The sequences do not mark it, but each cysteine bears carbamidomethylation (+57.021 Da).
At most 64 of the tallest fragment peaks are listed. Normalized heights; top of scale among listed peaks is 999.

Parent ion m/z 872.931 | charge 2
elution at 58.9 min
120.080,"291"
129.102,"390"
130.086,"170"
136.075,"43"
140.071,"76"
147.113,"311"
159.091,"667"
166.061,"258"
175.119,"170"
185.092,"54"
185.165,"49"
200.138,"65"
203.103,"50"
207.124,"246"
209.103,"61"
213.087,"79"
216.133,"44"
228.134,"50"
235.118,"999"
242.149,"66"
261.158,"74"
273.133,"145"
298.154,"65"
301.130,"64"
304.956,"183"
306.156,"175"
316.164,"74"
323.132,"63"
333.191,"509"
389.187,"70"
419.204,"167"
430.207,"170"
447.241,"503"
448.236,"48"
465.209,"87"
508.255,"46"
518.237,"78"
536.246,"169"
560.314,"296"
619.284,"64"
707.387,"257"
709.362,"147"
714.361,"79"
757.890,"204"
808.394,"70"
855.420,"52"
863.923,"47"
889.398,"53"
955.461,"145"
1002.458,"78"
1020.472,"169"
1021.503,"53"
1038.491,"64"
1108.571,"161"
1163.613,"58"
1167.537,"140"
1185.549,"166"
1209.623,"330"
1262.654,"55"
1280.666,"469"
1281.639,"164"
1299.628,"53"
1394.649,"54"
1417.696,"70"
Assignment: ETPHATSNSIFINWK
Confidence: 99%
Other candidates: nothing close
Modifications: none
Molecular formula: C79H117N21O24
Share of listed intensity explained: 78%
Cleavages seen: 10 of 14
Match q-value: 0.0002
Organism: Mus musculus
Observed mass: 1743.847 Da
Ions assigned:
120.080  imm F
129.102  y1-H2O
130.086  y1-NH3
147.113  y1
159.091  imm W
200.138  internal IN-CO
203.103  a2
207.124  internal PH-CO
209.103  internal HA
213.087  b2-H2O
228.134  internal IN
235.118  internal PH
261.158  internal IF
273.133  internal NW-CO
301.130  internal NW
306.156  internal PHA
316.164  y2-NH3
333.191  y2
430.207  y3-NH3
447.241  y3
465.209  b4
518.237  b5-H2O
536.246  b5
560.314  y4
619.284  b6-H2O
707.387  y5
709.362  y12++
757.890  y13++
863.923  p-H2O++
1020.472  b10-H2O
1038.491  b10
1108.571  y9
1167.537  b11-H2O
1185.549  b11
1209.623  y10
1262.654  y11-H2O
1280.666  y11
1394.649  b13-H2O

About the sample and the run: The sample under study is from Mus musculus. Recorded for this sample: material: male germ cells; fraction: fraction 4. Enzymatic digestion was performed using trypsin. Instrument used: Q Exactive HF. Fragmentation used: HCD.